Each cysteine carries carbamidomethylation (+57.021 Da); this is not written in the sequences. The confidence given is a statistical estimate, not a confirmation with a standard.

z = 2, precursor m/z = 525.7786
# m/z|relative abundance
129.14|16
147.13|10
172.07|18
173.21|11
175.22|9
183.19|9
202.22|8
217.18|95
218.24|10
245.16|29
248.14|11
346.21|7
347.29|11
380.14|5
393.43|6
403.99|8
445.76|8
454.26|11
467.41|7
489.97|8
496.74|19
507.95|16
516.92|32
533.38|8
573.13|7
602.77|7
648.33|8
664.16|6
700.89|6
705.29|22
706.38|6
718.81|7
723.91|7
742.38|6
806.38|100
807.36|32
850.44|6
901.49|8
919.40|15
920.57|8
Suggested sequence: MLTGDSVVTK (99%)
Theoretical neutral mass: 1049.5427 Da | Precursor error: -0.0 ppm | Explained intensity: 67% | Bonds covered: 8 of 9 | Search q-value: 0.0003 | Source protein: P-type phospholipid transporter (abca1b, E7F2Y6) | Taxon: Danio rerio | Observed mass: 1049.543 Da
Peaks accounted for:
147.13 → y1
248.14 → y2
347.29 → y3
533.38 → y5
648.33 → y6
705.29 → y7
806.38 → y8
919.40 → y9
245.16 → b2
346.21 → b3
129.14 → y1-H2O
901.49 → y9-H2O
217.18 → a2
516.92 → prec-H2O 2+
706.38 → y7 isotope
807.36 → y8 isotope
920.57 → y9 isotope

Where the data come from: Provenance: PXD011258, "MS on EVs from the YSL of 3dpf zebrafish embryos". The sample is from Danio rerio. The sample: material: extracellular vesicles. Protein digestion was performed with trypsin. Instrument = LTQ Orbitrap; fragmentation = HCD. Fragment tolerance: 0.5 m/z.